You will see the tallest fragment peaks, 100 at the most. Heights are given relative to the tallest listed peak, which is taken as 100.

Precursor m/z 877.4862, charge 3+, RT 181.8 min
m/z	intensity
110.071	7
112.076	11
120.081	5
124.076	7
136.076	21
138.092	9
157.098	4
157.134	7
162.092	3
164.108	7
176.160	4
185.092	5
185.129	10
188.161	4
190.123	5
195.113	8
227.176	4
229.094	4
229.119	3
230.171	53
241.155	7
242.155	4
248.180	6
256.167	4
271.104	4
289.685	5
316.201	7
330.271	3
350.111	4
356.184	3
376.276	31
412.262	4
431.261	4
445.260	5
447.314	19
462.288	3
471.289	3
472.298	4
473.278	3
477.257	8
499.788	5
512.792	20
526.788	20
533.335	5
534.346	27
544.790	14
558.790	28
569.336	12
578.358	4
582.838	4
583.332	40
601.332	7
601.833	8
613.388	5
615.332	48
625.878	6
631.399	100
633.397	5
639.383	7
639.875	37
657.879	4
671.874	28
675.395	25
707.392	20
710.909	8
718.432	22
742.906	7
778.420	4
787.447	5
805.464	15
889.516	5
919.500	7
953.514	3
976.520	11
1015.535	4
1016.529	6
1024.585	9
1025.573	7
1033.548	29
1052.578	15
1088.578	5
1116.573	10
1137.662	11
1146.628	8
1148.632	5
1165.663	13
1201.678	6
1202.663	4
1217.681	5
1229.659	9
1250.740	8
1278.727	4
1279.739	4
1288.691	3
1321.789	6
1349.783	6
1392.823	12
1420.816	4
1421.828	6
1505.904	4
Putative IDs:
1. [+229.1629]-M[+15.9949]RYVASYLLAALGGNSSPSAK[+229.1629]	0.99
Modifications: a TMT 6/10/11-plex tag on the N-terminus, oxidation on M1 and a TMT 6/10/11-plex tag on K21
Elemental formula: C111[13C]8H194N28[15N]2O34S
Monoisotopic mass: 2629.4304 Da
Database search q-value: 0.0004
Matched peaks: 136.076 is imm(Y), 157.098 is int. SP-CO, 157.134 is int. LA-CO, 185.092 is int. SP, 185.129 is int. LA, 227.176 is int. LL, 229.094 is int. GGN, 230.171 is whole tag, 256.167 is int. LAA, 316.201 is y4^2, 376.276 is y1, 447.314 is y2, 477.257 is b6^2, 534.346 is y3, 558.790 is b7^2, 613.388 is y4-H2O, 615.332 is b8^2, 631.399 is y4, 671.874 is b9^2, 707.392 is b10^2, 718.432 is y5, 742.906 is b11^2, 778.420 is b4-NH3, 787.447 is y6-H2O, 805.464 is y6, 889.516 is b6-CH4SO, 919.500 is y7, 953.514 is b6, 976.520 is y8, 1015.535 is y9-H2O, 1016.529 is y9-NH3, 1033.548 is y9, 1052.578 is b7-CH4SO, 1088.578 is a7, 1116.573 is b7, 1146.628 is y10, 1165.663 is b8-CH4SO, 1217.681 is y11, 1229.659 is b8, 1349.783 is b10-CH4SO, 1420.816 is b11-CH4SO, 1421.828 is b11-CH4SO M+1

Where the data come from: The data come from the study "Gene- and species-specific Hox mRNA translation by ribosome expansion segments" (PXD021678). Source organism: Mus musculus. The sample: strain: C3H/10T1/2; material: cell lysate; extract: 4xS1m aptamer RNA pulldown, RNase A eluate. Enzymatic digestion was performed using trypsin. Spectra from LTQ Orbitrap Elite, fragmentation method HCD.